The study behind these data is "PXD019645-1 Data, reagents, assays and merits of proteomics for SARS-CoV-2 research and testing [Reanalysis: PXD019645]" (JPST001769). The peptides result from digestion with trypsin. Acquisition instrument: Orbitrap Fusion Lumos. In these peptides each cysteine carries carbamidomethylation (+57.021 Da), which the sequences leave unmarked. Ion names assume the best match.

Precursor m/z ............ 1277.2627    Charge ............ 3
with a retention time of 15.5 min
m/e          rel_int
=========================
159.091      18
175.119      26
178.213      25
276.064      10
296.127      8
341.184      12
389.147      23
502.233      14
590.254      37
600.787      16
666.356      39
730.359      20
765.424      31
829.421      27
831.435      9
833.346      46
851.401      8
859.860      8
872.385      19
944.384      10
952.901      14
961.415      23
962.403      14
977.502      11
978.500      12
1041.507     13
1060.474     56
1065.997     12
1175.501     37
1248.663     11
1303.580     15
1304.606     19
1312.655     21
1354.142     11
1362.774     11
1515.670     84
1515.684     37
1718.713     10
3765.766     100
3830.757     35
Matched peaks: 175.119 y1, 590.254 y5, 833.346 y7, 961.415 y8, 1060.474 y9, 1175.501 y10, 1303.580 y11, 1515.684 y13, 730.359 b6, 829.421 b7, 1041.507 b9, 1312.655 b12, 944.384 y8-NH3, 666.356 b6-CH4SO, 765.424 b7-CH4SO, 977.502 b9-CH4SO, 1248.663 b12-CH4SO, 276.064 CD internal, 341.184 PDK internal, 389.147 LCD internal, 502.233 LLCD internal, 159.091 imm(W), 978.500 b9-CH4SO iso1
Best candidate: IM(+15.99)RPTDVPDTGLLCDLLWSDPDKDVQGWGENDR
How sure: 90%
Formula: C164H253N45O57S2 | Calculated mass: 3828.7723 Da | Intensity explained: 58% | Measured neutral mass: 3828.766 Da | Order not fixed by the main ion series: I1-D6, P8-D9, T10-L12, L13-D20, P21-D22, G27-W28, G29-D32